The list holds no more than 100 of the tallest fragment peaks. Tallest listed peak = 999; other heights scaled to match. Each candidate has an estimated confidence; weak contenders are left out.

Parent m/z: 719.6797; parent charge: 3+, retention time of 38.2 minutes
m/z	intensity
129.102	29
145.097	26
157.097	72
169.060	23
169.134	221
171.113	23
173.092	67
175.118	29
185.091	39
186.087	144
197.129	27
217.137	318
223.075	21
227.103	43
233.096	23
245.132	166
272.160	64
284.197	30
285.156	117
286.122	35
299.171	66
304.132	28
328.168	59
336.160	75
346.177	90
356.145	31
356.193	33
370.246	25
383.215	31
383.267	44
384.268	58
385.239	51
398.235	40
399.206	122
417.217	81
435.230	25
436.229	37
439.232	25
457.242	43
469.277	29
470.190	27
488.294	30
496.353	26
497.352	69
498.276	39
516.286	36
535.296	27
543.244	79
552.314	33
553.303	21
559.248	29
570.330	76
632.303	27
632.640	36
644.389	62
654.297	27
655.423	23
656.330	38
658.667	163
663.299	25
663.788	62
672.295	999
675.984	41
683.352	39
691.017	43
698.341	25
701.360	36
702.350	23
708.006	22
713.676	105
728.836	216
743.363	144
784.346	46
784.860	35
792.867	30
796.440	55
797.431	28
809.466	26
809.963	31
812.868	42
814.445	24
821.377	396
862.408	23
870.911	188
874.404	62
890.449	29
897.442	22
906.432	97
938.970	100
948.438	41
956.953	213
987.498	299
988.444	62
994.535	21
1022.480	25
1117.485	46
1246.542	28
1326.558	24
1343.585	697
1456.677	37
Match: LMTAVGQIPEENMSLC(cam)HAR [secure]
Mods: carbamidomethylation on C16; Measured neutral mass: 2156.017 Da; Stretches of unproven order: H17-A18
Explained peaks:
* 129.102 = int. VG-CO
* 145.097 = int. TA-CO
* 157.097 = int. VG
* 171.113 = int. AV
* 173.092 = int. TA
* 175.118 = y1
* 186.087 = int. GQ
* 217.137 = a2
* 227.103 = int. PE
* 233.096 = int. MT
* 245.132 = b2
* 272.160 = int. TAV
* 285.156 = int. VGQ
* 286.122 = int. MTA-H2O
* 299.171 = int. GQI
* 304.132 = int. MTA
* 328.168 = b3-H2O
* 346.177 = b3
* 356.145 = int. PEE
* 356.193 = int. AVGQ
* 383.215 = y3
* 399.206 = b4-H2O
* 417.217 = b4
* 470.190 = int. PEEN
* 488.294 = a5
* 498.276 = b5-H2O
* 516.286 = b5
* 543.244 = y4
* 559.248 = y9++
* 656.330 = y5
* 663.788 = y11-NH3++
* 672.295 = y11++
* 683.352 = b7-H2O
* 701.360 = b7
* 713.676 = precursor-H2O+++
* 728.836 = y12++
* 743.363 = y6
* 784.346 = y13-NH3++
* 792.867 = y13++
* 796.440 = b8-H2O
* 797.431 = b8-NH3
* 812.868 = y14-NH3++
* 814.445 = b8
* 821.377 = y14++
* 862.408 = y15-NH3++
* 870.911 = y15++
* 874.404 = y7
* 906.432 = y16++
* 948.438 = y17-NH3++
* 956.953 = y17++
* 988.444 = y8
* 1022.480 = y18++
* 1117.485 = y9
* 1246.542 = y10
* 1326.558 = y11-NH3
* 1343.585 = y11
* 1456.677 = y12

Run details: The sample: run type: standard. Fragmentation method: HCD. No biological sample was used; the peptides were synthesised.